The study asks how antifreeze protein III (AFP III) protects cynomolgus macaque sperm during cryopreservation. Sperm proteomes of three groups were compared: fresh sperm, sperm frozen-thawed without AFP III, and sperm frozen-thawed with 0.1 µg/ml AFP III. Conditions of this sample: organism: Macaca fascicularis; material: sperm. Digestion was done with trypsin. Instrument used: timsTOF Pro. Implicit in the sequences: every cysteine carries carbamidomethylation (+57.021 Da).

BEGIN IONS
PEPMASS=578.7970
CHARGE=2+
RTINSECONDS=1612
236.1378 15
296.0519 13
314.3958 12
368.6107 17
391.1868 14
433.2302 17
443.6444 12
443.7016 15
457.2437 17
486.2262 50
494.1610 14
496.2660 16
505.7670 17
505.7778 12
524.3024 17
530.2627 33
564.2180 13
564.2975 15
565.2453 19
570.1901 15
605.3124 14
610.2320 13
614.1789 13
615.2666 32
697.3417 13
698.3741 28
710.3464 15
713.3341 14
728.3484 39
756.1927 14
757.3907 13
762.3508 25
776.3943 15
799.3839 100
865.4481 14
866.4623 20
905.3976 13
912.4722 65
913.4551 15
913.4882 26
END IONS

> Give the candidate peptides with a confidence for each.
FPIALEHDSK - near certain, 99%

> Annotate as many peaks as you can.
y7-H2O^2+ (391.1868); y4 (486.2262); int PIALE (524.3024); y5 (615.2666); y6-H2O (710.3464); y6 (728.3484); y7 (799.3839); y8 (912.4722)

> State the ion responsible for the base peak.
The ion observed at m/z 799.3839 is y7. It represents the last 7 residues (ALEHDSK), charge 1+.

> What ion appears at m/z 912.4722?
m/z 912.4722 is identified as y8, representing the last 8 residues (IALEHDSK), charge 1+.